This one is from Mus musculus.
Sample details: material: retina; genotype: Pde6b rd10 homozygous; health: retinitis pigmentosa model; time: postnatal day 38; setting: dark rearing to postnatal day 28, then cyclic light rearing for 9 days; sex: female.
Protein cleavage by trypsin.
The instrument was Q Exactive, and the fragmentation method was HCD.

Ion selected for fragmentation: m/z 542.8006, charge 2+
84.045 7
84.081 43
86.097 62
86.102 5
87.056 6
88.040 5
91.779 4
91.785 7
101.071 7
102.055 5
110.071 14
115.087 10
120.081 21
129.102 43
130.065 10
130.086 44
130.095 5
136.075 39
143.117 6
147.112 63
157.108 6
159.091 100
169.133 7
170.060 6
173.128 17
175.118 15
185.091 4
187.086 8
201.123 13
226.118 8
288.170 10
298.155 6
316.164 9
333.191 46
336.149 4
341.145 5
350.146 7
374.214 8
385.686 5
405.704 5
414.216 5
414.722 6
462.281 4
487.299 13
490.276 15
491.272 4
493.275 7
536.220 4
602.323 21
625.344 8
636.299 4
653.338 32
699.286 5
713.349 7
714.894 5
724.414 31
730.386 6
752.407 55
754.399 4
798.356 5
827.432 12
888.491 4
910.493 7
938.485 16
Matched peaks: {"147.112": "y1", "333.191": "y2", "490.276": "b4", "653.338": "b5", "752.407": "b6", "938.485": "b7", "129.102": "y1-H2O", "130.086": "y1-NH3", "316.164": "y2-NH3", "462.281": "a4", "625.344": "a5", "724.414": "a6", "910.493": "a7", "84.081": "immonium K-NH3", "120.081": "immonium F", "136.075": "immonium Y", "159.091": "immonium W"}
Interpretation: RSFVYVWK (95%)
Elemental formula: C54H77N13O11 | Mass error: +0.1 ppm | Matched intensity: 59% | Cleavages seen: 4 of 7 | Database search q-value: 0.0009 | From protein: Melanocyte protein PMEL (Pmel, Q60696) | Precursor neutral mass: 1083.587 Da | Residues whose order the peaks leave open: R1-V4
Probably co-isolated: VPDHWYPQDLQAR/3 at m/z 542.27, with y1 175.118, y3 374.214, y4 487.299, y5 602.323, y6 730.386, b6 798.356, y7 827.432